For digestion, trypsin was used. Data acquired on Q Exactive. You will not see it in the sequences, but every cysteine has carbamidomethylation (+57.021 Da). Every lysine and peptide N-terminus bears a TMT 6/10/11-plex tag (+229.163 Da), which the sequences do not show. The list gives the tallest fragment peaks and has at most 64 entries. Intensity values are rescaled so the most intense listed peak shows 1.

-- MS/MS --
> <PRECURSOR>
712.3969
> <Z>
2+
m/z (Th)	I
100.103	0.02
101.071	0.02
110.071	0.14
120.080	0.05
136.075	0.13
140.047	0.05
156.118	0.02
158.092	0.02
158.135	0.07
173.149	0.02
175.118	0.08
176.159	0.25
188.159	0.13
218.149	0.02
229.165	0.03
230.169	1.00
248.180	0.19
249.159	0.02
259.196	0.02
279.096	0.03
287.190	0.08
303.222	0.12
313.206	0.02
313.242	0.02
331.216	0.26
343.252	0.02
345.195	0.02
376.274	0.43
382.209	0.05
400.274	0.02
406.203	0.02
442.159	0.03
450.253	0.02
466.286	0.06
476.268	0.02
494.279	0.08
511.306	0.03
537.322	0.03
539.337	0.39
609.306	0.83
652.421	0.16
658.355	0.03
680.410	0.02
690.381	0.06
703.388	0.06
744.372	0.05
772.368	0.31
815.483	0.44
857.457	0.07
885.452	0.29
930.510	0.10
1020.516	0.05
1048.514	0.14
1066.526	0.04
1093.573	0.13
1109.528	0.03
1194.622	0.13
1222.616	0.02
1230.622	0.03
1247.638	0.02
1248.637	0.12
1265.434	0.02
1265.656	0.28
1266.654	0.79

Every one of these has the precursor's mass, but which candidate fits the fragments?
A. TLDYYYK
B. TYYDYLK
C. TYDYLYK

C
Number of matched b and y ions: 6 for A, 8 for B and 12 for C.

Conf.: 99%
Explained peaks: 376.274 y_1, 539.337 y_2, 652.421 y_3, 815.483 y_4, 930.510 y_5, 1093.573 y_6, 331.216 b_1, 494.279 b_2, 609.306 b_3, 772.368 b_4, 885.452 b_5, 1048.514 b_6, 476.268 b_2-H2O, 303.222 a_1, 466.286 a_2, 744.372 a_4, 857.457 a_5, 1020.516 a_6, 703.388 precursor-H2O^2, 279.096 YD internal, 442.159 YDY internal, 136.075 Y immonium, 230.169 intact tag